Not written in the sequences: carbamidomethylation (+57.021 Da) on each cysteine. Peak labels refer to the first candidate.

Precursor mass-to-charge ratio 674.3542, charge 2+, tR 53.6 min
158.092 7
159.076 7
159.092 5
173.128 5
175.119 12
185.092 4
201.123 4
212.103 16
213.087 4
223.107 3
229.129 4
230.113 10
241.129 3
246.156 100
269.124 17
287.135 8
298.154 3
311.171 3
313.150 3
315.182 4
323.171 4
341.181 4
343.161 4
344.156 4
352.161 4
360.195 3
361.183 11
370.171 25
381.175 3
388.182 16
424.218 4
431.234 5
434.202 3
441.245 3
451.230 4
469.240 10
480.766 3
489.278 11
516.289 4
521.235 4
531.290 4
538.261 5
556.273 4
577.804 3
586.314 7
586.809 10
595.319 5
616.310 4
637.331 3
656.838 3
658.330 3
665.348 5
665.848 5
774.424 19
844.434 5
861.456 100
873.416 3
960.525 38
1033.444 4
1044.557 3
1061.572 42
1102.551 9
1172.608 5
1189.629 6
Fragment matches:
m/z 175.12: y1+
m/z 246.16: y2+
m/z 361.18: y3+
m/z 489.28: y4+
m/z 774.42: y6+
m/z 861.46: y7+
m/z 431.23: y7++
m/z 960.53: y8+
m/z 480.77: y8++
m/z 1061.57: y9+
m/z 531.29: y9++
m/z 1189.63: y10+
m/z 595.32: y10++
m/z 159.08: b2+
m/z 287.14: b3+
m/z 388.18: b4+
m/z 1102.55: b10+
m/z 158.09: y1-NH3+
m/z 229.13: y2-NH3+
m/z 344.16: y3-NH3+
m/z 658.33: y5-NH3+
m/z 844.43: y7-NH3+
m/z 1172.61: y10-NH3+
m/z 586.31: y10-H2O++
m/z 586.81: y10-NH3++
m/z 637.33: y11-NH3++
m/z 269.12: b3-H2O+
m/z 370.17: b4-H2O+
m/z 469.24: b5-H2O+
m/z 556.27: b6-H2O+
m/z 665.35: prec-H2O++
m/z 212.10: int TQ-H2O
m/z 230.11: int TQ
m/z 315.18: int WK
m/z 159.09: W immonium
m/z 665.85: prec-H2O++ isotope
Top candidate: GTQTVSVWKDAR [0.99]
PTMs: none; Formula: C58H94N18O19; Calculated mass: 1346.6943 Da; Intensity explained: 85%; Bonds covered: 9 of 11; Residues the ladder does not order: G1-T2, V7-W8
Probable second peptide in the scan: ISICNQDGVGGAR, 2+, precursor 673.83. Ions: b2+ 201.12, y4+ 360.20, y6+ 516.29, y9+ 873.42, y10+ 1033.44

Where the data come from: Species in the dataset: Alteromonas macleodii and Ruegeria pomeroyi DSS-3. Experimental condition: strain: DSS-3; material: cells; medium: glucose + acetate. The digest was prepared with trypsin. MS instrument: Orbitrap Fusion.